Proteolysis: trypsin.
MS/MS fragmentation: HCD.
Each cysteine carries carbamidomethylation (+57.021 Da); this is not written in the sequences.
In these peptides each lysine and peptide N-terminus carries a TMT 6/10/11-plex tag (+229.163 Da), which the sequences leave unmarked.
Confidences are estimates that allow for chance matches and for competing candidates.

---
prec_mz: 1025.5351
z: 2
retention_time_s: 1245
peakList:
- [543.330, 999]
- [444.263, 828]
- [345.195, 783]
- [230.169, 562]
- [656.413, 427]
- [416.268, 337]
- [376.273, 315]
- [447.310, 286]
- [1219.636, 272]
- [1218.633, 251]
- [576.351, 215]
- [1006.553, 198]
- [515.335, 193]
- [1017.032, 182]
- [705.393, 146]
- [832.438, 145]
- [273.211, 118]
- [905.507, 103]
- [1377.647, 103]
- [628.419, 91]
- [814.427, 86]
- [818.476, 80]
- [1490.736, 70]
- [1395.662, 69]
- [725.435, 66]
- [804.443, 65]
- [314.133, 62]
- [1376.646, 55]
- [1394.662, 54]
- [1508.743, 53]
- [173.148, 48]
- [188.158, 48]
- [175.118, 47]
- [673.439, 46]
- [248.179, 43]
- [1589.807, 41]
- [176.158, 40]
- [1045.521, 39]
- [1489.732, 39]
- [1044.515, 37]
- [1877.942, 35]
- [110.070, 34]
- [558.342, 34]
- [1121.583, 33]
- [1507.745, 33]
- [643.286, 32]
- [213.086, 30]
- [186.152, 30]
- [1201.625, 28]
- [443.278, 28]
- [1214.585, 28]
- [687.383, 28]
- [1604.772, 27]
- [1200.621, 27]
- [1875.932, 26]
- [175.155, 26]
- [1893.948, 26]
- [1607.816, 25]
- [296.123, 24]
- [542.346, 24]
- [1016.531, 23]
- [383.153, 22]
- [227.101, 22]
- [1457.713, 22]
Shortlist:
#1 DVVICP[Oxidation]DTSLEEAK	0.45
Precursor neutral mass: 2049.056 Da
Fragment ions: 376.273 is y1 +K, 447.310 is y2 +A, 576.351 is y3 +E, 705.393 is y4 +E, 818.476 is y5 +L, 905.507 is y6 +S, 1006.553 is y7 +T, 1121.583 is y8 +D, 1394.662 is y10 +CP[Oxidation], 1507.745 is y11 +I, 345.195 is b1 +D, 444.263 is b2 +V, 543.330 is b3 +V, 656.413 is b4 +I, 1044.515 is b7 +CP[Oxidation]D, 558.342 is y3-H2O, 687.383 is y4-H2O, 1376.646 is y10-H2O, 1489.732 is y11-H2O, 1214.585 is b9-H2O, 416.268 is a2, 515.335 is a3, 628.419 is a4, 1016.531 is precursor-H2O^2, 1017.032 is precursor-NH3^2, 230.169 is tag ion, 1045.521 is b7 M+1, 1395.662 is y10 M+1, 1508.743 is y11 M+1